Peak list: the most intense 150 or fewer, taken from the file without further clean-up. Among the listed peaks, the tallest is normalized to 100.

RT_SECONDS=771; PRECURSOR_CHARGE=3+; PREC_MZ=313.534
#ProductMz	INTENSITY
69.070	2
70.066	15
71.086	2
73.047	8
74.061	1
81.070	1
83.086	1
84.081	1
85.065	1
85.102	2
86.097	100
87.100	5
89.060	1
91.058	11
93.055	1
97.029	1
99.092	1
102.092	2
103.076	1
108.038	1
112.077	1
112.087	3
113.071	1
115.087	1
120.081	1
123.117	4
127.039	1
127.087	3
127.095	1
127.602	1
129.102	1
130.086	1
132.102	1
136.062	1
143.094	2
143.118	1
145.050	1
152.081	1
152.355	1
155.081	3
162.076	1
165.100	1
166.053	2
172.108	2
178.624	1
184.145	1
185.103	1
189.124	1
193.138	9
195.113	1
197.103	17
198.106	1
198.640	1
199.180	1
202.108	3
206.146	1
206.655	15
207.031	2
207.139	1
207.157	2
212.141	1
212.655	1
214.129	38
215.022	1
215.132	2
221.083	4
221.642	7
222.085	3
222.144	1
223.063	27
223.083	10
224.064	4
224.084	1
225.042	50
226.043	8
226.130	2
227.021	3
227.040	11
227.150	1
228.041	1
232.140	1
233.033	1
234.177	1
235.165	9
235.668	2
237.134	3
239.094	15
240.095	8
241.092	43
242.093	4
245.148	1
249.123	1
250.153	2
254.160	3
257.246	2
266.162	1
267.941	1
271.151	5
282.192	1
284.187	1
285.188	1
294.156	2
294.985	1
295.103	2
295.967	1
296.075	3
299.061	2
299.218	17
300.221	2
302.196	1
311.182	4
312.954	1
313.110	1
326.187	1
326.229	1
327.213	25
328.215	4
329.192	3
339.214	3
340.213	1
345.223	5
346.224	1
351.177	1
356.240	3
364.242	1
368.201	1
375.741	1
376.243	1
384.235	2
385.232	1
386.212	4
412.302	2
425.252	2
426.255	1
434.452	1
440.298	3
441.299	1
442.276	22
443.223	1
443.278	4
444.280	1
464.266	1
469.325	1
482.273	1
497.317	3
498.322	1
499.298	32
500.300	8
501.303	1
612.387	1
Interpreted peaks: immonium L/I = 86.097; b2 = 214.129; y5 = 499.298; b3 = 327.213; y4 = 442.276; b2-NH3 = 197.103; a3 = 299.218; immonium P = 70.066; y5 isotope = 500.300; y4²⁺ = 221.642; y3 = 345.223; immonium L/I isotope = 87.100; y4 isotope = 443.278; b3 isotope = 328.215; GPR internal = 311.182; GP-CO internal = 127.087; PR internal = 254.160; b5 = 497.317; immonium R-NH3 = 112.087; GP internal = 155.081; b4 = 440.298; a3 isotope = 300.221; y4-NH3 = 425.252; b2 isotope = 215.132; a4 = 412.302; y5²⁺ = 250.153; y5-NH3 = 482.273; b2-NH3 isotope = 198.106; y5 2nd isotope = 501.303; a5 = 469.325; b4 isotope = 441.299; y4²⁺ isotope = 222.144; y1 = 132.102; y6 = 612.387; b7²⁺ = 375.741; y3 isotope = 346.224; GPRG internal = 368.201; b5 isotope = 498.322; y2 = 189.124; y4 2nd isotope = 444.280; y4-NH3 isotope = 426.255; b7²⁺ isotope = 376.243; b4-NH3²⁺ = 212.141
ID: GRILGPRGL (prob. 0.99)
PTMs: none; Share of listed intensity explained: 49%; From protein: KH domain-containing RNA-binding protein QKI (QKI, Q96PU8); Protein positions: 100-108; Taxon: Homo sapiens; Observed mass: 937.580 Da

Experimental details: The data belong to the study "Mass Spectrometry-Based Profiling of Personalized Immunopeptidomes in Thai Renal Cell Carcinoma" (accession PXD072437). The sample originates from Homo sapiens. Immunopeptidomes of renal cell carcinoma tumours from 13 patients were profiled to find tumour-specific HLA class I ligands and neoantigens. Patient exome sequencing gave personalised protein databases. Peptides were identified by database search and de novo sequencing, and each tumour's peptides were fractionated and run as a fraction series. Sample details: material: kidney tumour tissue; clinical group: renal cell carcinoma; extract: HLA class I immunopeptides (W6/32 immunoprecipitation); fraction: 2. The workflow contained no protease digestion step. Data were collected on Q Exactive HF.